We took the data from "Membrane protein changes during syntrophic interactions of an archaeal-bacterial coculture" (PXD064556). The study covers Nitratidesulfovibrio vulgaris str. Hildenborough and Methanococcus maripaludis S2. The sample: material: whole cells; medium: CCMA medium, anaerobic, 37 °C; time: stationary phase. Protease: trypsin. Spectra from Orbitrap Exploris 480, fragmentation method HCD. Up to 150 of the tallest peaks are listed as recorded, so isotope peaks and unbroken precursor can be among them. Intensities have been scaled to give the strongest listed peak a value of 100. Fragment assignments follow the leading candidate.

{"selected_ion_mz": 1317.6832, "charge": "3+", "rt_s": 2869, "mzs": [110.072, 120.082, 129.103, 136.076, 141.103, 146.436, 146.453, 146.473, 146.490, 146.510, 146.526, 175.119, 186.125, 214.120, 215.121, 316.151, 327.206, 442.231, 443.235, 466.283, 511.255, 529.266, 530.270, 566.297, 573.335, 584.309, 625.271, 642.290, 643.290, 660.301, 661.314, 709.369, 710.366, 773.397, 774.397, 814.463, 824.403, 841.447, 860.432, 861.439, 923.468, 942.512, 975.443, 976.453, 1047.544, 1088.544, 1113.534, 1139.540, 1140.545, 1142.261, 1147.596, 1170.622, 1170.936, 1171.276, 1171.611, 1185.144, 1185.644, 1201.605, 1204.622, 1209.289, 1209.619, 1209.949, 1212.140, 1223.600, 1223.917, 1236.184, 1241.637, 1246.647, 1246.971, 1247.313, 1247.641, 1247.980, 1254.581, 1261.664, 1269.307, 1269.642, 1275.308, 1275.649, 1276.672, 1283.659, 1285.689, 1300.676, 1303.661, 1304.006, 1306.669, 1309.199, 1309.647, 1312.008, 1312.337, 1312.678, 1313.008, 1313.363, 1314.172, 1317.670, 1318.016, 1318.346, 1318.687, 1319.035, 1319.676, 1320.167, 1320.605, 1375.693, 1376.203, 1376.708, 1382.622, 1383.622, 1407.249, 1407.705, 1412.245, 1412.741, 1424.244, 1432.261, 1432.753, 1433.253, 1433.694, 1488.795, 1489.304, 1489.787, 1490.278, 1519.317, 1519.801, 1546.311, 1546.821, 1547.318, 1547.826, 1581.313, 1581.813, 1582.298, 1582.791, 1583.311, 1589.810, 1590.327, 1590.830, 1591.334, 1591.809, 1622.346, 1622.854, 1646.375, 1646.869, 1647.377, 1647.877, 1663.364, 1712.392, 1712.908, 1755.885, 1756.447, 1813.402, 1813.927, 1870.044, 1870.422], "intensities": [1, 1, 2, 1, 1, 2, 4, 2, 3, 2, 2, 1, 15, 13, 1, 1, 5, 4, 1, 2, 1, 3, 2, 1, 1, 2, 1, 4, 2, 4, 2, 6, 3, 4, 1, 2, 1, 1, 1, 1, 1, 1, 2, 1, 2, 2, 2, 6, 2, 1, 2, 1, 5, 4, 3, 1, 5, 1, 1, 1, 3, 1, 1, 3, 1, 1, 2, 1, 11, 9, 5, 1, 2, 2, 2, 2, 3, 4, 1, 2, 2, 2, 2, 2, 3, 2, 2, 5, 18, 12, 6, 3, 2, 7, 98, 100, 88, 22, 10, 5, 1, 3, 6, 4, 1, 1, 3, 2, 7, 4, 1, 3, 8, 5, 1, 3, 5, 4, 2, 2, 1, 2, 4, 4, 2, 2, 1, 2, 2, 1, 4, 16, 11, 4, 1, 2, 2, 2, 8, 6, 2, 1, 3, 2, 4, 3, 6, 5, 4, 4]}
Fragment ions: 466.283 [y3], 709.369 [y5], 824.403 [y6], 923.468 [y7], 1139.540 [y9], 1254.581 [y10], 1382.622 [y11], 1375.693 [y23(2+)], 1432.261 [y24(2+)], 1488.795 [y25(2+)], 1546.311 [y26(2+)], 1589.810 [y27(2+)], 1646.375 [y28(2+)], 1246.647 [y32(3+)], 214.120 [b2], 327.206 [b3], 442.231 [b4], 529.266 [b5], 660.301 [b6], 773.397 [b7], 860.432 [b8], 975.443 [b9], 1088.544 [b10], 1201.605 [b11], 1185.144 [b21(2+)], 129.103 [y1-H2O], 1581.313 [y27-NH3(2+)], 511.255 [b5-H2O], 642.290 [b6-H2O], 1276.672 [b23-NH3(2+)], 186.125 [a2], 1312.008 [prec-NH3(3+)], 316.151 [internal LDS], 136.076 [imm. Y], 215.121 [b2+i], 443.235 [b4+i], 530.270 [b5+i], 643.290 [b6-H2O+i], 710.366 [y5+i], 774.397 [b7+i], 861.439 [b8+i], 976.453 [b9+i], 1140.545 [y9+i], 1312.337 [prec-NH3(3+)+i], 1312.678 [prec-NH3(3+)+2i], 1313.008 [prec-NH3(3+)+3i], 1376.203 [y23(2+)+i], 1376.708 [y23(2+)+2i], 1383.622 [y11+i], 1432.753 [y24(2+)+i], 1433.253 [y24(2+)+2i], 1489.304 [y25(2+)+i], 1546.821 [y26(2+)+i], 1547.318 [y26(2+)+2i], 1547.826 [y26(2+)+3i], 1581.813 [y27-NH3(2+)+i], 1646.869 [y28(2+)+i], 1647.377 [y28(2+)+2i], 1647.877 [y28(2+)+3i]
ID: NVLDSMISDILISQEAERLKITVQDSEVDNEYRK
ID confidence: almost certain, 99%
Mods: none | Matched intensity: 28% | Backbone bonds with an ion: 18 of 33 | Protein match: Peptidyl-prolyl cis-trans isomerase domain protein (DVU_1901, Q72AT9) | Precursor neutral mass: 3950.028 Da